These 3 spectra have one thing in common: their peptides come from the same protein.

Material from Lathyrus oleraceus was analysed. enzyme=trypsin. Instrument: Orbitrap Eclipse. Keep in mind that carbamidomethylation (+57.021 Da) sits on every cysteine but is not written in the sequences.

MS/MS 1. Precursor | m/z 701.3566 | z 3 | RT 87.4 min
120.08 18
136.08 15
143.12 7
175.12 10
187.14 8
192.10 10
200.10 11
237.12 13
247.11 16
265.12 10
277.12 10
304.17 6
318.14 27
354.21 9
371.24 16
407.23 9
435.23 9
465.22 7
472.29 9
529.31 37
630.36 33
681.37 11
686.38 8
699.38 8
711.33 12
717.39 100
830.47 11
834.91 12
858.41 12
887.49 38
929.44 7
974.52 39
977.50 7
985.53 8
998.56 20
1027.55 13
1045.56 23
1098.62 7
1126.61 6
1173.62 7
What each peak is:
y7+	717.39
y10+	974.52
y9+	887.49
y5+	529.31
y6+	630.36
b3-H2O+	318.14
y11+	1045.56
F immonium	120.08
y3+	371.24
b2-H2O+	247.11
Y immonium	136.08
a2+	237.12
y11-H2O+	1027.55
b6+	711.33
b7+	858.41
y8+	830.47
internal AQ	200.10
internal FE	277.12
y1+	175.12
b2+	265.12
y3-NH3+	354.21
b4+	435.23
y8-NH3++	407.23
y4+	472.29
y7-H2O+	699.38
y12+	1173.62
b8+	929.44
ID: YTAVFEFAQASGISTGTPVR
ID confidence: 0.99

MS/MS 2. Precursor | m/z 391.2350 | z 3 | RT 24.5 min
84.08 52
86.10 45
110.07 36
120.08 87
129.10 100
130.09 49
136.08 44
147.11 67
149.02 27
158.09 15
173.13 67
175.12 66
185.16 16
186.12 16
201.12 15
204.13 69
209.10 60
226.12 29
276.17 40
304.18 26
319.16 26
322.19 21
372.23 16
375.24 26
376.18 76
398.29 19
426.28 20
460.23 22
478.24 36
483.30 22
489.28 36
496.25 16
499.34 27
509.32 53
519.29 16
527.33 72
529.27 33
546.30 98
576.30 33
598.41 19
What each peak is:
y5+	546.30
b5+	527.33
y1+	175.12
b5-H2O+	509.32
L/I immonium	86.10
y2+	276.17
y4+	489.28
y5-NH3+	529.27
a5+	499.34
y3+	375.24
b4+	426.28
a4+	398.29
y1-NH3+	158.09
ID: IRGVTVGNVTR
ID confidence: 0.99

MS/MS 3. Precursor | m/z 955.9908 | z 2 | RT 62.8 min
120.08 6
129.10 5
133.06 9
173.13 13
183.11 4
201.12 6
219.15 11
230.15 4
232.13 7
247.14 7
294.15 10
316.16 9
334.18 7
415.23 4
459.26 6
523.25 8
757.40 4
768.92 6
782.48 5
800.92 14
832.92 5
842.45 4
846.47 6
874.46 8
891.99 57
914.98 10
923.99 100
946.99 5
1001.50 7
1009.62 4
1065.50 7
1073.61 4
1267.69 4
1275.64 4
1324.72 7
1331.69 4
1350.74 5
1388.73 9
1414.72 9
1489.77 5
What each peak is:
prec-CH4SO++	923.99
y14-CH4SO++	800.92
a2+	219.15
y2+	294.15
b12+	1388.73
b3-H2O+	316.16
y4+	523.25
b3+	334.18
b9+	1065.50
b9-CH4SO+	1001.50
b2+	247.14
b12-CH4SO+	1324.72
F immonium	120.08
y7+	846.47
y4-CH4SO+	459.26
y14++	832.92
y7-CH4SO+	782.48
y1-H2O+	129.10
prec-H2O++	946.99
b13+	1489.77
y9-CH4SO+	1009.62
y9+	1073.61
y11+	1331.69
b4-H2O+	415.23
y2-CH4SO+	230.15
y11-CH4SO+	1267.69
b11+	1275.64
ID: VFSVM[+15.9949]EEARPLLTQM[+15.9949]K
ID confidence: 0.99

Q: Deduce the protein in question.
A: Protein TRIGALACTOSYLDIACYLGLYCEROL 2 (KIW84_020685, A0A9D5B2Y1, Pisum sativum).

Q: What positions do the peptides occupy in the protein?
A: YTAVFEFAQASGISTGTPVR (130-149), IRGVTVGNVTR (150-160), VFSVMEEARPLLTQMK (270-285).

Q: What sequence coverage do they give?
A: Covered residues: 47/387 (12%).